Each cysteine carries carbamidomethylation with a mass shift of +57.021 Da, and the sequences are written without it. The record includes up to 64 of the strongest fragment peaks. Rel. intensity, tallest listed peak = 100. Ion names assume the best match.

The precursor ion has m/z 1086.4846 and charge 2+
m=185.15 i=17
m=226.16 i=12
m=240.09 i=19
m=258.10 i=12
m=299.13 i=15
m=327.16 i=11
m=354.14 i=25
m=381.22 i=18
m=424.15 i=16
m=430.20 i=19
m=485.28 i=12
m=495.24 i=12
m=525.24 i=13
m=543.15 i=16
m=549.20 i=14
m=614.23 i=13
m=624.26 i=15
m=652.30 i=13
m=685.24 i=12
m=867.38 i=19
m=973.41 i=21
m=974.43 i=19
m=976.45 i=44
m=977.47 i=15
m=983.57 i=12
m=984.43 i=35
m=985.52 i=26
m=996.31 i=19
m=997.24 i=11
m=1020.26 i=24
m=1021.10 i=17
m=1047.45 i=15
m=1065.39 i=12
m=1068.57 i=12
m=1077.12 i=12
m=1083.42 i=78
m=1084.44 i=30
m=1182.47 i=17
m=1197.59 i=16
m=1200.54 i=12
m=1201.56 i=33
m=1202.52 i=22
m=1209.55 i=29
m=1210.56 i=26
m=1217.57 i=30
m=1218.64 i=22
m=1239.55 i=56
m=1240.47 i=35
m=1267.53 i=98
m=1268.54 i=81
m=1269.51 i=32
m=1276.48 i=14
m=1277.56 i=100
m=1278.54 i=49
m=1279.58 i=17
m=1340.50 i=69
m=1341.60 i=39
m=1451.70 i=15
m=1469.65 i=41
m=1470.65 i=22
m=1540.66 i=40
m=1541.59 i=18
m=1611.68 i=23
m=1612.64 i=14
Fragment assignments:
185.15  y1 +R(+10.01)
381.22  y3 +PV
495.24  y4 +N
624.26  y5 +E
867.38  y7 +NE
996.31  y8 +E
1083.42  y9 +S
1182.47  y10 +V
1239.55  y11 +G
1340.50  y12 +T
1469.65  y13 +E
1540.66  y14 +A
1611.68  y15 +A
258.10  b2 +EQ
1065.39  y9-H2O
1451.70  y13-H2O
240.09  b2-H2O
327.16  b3-H2O
543.15  b5-H2O
614.23  b6-H2O
685.24  b7-H2O
973.41  b10-NH3
997.24  y8 isotope
1084.44  y9 isotope
1240.47  y11 isotope
1341.60  y12 isotope
1470.65  y13 isotope
1541.59  y14 isotope
1612.64  y15 isotope
Match: EQSSEAAETGVSENEENPVR(+10.01) (confident)
Mods: a heavy SILAC label on R20 | Chemical formula: C79[13C]6H136N22[15N]4O40 | Share of listed intensity explained: 43% | Bond coverage: 14 of 19 | Protein match: Sister chromatid cohesion protein PDS5 homolog A (PDS5A, Q29RF7) | Residues: 1184-1203 | Protein's organism: Homo sapiens

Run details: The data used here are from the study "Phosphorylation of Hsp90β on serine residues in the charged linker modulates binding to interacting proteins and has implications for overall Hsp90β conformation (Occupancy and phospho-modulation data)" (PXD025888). The sample originates from Homo sapiens. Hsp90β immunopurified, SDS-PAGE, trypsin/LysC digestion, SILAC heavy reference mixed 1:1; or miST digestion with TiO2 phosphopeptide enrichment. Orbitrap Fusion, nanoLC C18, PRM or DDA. Instrument for these spectra: Orbitrap Fusion. Fragment masses are of low resolution, good to about 0.5 m/z.